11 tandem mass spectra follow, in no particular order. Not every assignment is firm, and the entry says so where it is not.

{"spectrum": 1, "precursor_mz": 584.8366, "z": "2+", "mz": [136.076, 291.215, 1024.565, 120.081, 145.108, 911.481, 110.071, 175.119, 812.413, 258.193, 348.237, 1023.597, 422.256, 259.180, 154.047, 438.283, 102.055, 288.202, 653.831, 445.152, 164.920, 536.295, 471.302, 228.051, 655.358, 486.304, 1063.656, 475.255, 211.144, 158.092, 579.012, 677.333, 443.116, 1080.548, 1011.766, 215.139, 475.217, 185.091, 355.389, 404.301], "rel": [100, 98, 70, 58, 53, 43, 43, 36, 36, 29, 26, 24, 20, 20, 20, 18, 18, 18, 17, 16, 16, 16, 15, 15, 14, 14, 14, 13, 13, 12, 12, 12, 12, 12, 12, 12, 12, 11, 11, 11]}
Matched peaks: 291.215 = y1; 422.256 = y2; 536.295 = y3; 911.481 = y6; 258.193 = b1; 486.304 = b3; 102.055 = E immonium; 120.081 = F immonium; 145.108 = tag ion
Proposed sequence: [iTRAQ4plex]-LEVFNMK[iTRAQ4plex]
Estimated probability: 70%
Other candidates: none close
Precursor neutral mass: 1167.659 Da

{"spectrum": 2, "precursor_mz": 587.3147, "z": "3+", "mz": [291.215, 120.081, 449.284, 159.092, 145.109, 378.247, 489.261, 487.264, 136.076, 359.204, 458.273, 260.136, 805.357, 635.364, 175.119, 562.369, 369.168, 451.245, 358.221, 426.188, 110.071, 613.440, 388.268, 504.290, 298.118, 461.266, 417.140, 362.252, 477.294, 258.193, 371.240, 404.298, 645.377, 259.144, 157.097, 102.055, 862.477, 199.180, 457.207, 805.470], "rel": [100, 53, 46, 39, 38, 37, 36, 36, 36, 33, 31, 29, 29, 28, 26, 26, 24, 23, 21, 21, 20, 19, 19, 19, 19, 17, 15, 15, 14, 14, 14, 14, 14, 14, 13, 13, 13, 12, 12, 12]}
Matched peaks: none made
Proposed sequence: unidentified
Precursor neutral mass: 1758.922 Da

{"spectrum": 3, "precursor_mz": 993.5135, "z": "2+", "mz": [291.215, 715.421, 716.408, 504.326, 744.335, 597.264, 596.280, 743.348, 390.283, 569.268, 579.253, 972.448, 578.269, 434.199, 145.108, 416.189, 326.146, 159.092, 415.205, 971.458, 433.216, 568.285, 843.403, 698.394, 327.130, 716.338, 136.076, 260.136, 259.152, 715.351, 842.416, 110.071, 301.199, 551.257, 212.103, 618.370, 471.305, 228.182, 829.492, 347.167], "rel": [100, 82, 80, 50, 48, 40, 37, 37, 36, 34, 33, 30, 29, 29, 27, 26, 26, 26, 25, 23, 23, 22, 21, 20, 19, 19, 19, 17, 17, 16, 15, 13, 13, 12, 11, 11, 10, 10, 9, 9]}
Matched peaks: none made
Proposed sequence: no confident match
Precursor neutral mass: 1985.012 Da

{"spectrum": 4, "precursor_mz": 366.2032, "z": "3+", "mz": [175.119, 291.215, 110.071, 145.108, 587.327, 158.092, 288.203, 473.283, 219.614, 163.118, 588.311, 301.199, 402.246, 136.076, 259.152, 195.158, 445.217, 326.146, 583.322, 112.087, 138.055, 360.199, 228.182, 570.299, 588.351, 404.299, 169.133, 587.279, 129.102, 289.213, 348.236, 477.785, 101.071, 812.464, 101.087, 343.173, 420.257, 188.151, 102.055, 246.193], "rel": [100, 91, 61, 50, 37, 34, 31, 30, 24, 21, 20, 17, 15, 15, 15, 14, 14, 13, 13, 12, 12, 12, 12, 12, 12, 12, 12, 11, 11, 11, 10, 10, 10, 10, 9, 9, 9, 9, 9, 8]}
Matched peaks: 291.215 = y1; 360.199 = b3; 473.283 = b4; 588.311 = b5; 570.299 = b5-H2O; 145.108 = tag ion
Proposed sequence: [iTRAQ4plex]-SGAIDMSK[iTRAQ4plex]
Estimated probability: 60%
Other candidates: none close
Precursor neutral mass: 1095.588 Da

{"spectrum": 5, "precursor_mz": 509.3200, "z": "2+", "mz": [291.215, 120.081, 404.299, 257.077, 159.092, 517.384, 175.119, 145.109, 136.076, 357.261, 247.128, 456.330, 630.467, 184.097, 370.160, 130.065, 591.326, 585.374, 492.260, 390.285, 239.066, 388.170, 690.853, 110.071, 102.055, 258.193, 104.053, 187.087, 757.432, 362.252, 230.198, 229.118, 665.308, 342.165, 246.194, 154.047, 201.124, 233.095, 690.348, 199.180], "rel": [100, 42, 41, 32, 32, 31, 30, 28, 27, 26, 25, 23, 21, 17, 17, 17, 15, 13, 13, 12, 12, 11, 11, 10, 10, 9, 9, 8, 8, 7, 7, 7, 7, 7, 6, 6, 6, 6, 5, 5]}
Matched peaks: none made
Proposed sequence: no peptide assigned
Precursor neutral mass: 1016.625 Da

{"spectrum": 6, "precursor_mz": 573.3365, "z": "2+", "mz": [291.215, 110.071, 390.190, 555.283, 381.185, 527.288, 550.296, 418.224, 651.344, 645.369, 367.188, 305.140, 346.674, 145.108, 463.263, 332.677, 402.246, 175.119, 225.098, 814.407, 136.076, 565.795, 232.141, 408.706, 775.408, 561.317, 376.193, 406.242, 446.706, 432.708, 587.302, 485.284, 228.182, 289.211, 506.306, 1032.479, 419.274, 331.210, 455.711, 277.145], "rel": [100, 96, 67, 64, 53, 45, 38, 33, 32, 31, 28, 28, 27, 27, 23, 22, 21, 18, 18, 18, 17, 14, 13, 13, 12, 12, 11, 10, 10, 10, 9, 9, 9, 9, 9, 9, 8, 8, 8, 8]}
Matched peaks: none made
Proposed sequence: no reliable match
Precursor neutral mass: 1144.658 Da

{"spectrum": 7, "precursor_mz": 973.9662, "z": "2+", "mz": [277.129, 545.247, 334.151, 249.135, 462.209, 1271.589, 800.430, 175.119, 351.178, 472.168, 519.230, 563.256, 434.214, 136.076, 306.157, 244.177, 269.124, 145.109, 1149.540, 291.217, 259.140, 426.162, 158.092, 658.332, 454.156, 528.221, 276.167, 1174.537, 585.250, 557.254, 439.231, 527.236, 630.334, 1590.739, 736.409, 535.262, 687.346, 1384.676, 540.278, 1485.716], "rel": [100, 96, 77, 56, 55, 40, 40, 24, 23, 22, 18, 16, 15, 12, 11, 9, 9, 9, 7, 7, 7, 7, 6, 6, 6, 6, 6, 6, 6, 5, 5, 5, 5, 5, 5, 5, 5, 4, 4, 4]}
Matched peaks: none made
Proposed sequence: unassigned
Precursor neutral mass: 1945.918 Da

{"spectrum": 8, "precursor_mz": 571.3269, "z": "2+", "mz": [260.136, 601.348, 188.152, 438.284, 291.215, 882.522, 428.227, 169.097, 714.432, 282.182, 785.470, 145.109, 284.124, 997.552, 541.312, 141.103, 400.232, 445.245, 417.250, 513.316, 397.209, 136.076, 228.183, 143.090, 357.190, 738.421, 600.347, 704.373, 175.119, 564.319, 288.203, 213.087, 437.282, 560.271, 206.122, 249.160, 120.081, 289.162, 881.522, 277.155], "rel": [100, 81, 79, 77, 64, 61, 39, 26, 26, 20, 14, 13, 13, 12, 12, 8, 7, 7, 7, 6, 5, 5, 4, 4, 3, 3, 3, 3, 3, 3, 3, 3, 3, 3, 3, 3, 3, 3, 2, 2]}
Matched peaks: none made
Proposed sequence: unidentified
Precursor neutral mass: 1140.639 Da

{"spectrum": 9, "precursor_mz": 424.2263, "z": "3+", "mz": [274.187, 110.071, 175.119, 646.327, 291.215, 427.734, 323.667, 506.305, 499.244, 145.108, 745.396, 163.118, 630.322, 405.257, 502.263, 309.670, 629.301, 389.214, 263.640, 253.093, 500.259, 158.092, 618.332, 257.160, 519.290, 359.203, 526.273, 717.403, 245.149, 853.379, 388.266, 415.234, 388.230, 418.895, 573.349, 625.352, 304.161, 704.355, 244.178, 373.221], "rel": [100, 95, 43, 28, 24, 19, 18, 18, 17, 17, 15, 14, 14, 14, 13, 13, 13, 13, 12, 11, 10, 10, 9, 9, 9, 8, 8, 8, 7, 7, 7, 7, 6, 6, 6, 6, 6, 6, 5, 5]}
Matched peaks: 291.215 = y1; 506.305 = y3; 245.149 = b3²⁺; 618.332 = b4; 309.670 = b4²⁺; 274.187 = y1-NH3; 145.108 = tag ion
Proposed sequence: [iTRAQ4plex]-RSTEM[Oxidation]QSK[iTRAQ4plex]
Estimated probability: 40%
Other candidates: none close
Precursor neutral mass: 1269.657 Da

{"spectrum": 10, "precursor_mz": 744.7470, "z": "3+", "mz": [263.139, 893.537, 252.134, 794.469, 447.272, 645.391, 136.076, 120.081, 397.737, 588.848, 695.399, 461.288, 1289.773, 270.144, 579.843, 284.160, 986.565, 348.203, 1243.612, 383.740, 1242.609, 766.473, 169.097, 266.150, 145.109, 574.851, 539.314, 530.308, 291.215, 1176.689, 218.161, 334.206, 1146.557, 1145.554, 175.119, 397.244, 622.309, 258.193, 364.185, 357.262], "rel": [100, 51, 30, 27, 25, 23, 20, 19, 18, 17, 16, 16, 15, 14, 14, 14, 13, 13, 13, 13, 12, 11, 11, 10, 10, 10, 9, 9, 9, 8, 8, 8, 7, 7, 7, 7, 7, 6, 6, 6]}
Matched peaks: none made
Proposed sequence: unknown
Precursor neutral mass: 2231.219 Da

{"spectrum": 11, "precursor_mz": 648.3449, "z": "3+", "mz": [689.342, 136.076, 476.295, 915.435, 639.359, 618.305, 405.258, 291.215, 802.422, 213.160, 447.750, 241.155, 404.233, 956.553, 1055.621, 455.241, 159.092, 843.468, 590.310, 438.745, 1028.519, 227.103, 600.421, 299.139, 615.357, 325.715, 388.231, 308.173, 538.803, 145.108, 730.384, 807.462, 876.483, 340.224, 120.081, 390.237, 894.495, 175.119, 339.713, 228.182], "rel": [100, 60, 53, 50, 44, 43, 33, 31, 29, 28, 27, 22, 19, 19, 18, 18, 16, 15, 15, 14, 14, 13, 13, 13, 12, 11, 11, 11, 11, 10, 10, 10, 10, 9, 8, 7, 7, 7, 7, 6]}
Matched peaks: none made
Proposed sequence: no reliable match
Precursor neutral mass: 1942.013 Da

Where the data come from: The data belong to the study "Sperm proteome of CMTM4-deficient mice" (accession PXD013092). Species sampled: Mus musculus. Conditions of this sample: material: sperm; itraq mix: Cmtm4 knockout and wild type. Digestion enzyme: trypsin. The mass spectrometer used for acquisition was Q Exactive.